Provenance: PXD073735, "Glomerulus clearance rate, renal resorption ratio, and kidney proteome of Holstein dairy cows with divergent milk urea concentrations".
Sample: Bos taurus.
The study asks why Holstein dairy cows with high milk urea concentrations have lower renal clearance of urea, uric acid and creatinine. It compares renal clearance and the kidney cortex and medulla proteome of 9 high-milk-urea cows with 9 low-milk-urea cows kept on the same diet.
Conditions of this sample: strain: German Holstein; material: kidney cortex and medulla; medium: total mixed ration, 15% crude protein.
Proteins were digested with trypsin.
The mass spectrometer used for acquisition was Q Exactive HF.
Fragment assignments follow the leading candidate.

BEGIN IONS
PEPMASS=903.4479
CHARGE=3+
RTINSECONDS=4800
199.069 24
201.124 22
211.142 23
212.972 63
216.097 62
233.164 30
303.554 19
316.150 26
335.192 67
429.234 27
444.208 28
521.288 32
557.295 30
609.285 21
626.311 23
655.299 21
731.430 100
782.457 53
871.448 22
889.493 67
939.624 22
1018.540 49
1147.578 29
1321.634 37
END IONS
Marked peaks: y3 (335.192); y5 (521.288); y7 (731.430); y9 (889.493); y10 (1018.540); y11 (1147.578); y12 (1321.634); b2 (216.097); b4 (444.208); b5 (557.295); b2-NH3 (199.069); b6-H2O (626.311); internal LS (201.124); internal PL (211.142); internal DLS (316.150); internal LDLS (429.234)
Interpretation: SQLDLSIDSLDLSC[Propionamide]EEGTPLSVTSK - 90%
Mods: propionamide on C14; Chemical formula: C113H190N28O46S; Calculated mass: 2707.3110 Da; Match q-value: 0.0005; Source protein: Nuclear mitotic apparatus protein 1 (NUMA1, A0ABI0P0E9); Location: 1714-1738; Protein's organism: Bos taurus; Neutral mass: 2707.322 Da; Residues whose order the peaks leave open: S1-Q2, L3-D4, S6-S13, G17-T18, P19-L20, S21-V22, T23-K25